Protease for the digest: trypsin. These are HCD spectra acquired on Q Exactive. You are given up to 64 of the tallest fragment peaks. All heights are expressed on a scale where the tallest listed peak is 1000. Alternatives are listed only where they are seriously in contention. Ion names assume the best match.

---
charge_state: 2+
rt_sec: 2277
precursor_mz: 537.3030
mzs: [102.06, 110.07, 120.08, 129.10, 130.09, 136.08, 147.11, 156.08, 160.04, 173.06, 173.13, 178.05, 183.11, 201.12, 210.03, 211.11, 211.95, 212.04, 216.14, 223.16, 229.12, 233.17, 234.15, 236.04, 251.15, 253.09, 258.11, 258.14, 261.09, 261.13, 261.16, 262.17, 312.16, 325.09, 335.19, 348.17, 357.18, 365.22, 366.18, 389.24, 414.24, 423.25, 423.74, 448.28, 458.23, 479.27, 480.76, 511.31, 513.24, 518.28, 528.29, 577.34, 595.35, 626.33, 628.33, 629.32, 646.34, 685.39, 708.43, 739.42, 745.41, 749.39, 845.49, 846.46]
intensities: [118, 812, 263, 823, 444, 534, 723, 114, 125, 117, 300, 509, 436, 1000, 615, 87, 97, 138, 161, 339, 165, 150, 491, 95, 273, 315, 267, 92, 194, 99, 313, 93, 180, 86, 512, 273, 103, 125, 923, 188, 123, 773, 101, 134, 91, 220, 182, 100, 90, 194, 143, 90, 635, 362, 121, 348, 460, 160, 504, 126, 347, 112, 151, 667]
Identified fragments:
mz,ion
147.11,y1
234.15,y2
335.19,y3
448.28,y4
595.35,y5
708.43,y6
845.49,y7
423.25,y7++
480.76,y8++
229.12,b2
366.18,b3
479.27,b4
626.33,b5
739.42,b6
129.10,y1-H2O
130.09,y1-NH3
216.14,y2-H2O
577.34,y5-H2O
414.24,y7-H2O++
211.11,b2-H2O
348.17,b3-H2O
201.12,a2
528.29,p-H2O++
223.16,internal-HI-CO
233.17,internal-IF-CO
251.15,internal-HI
253.09,internal-DH
261.16,internal-IF
511.31,internal-HIFI
513.24,internal-DHIF
110.07,imm. H
120.08,imm. F
Hits:
* LDHIFITSK, probability 99%
Monoisotopic mass: 1072.5917 Da
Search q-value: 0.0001
Order taken from the database: none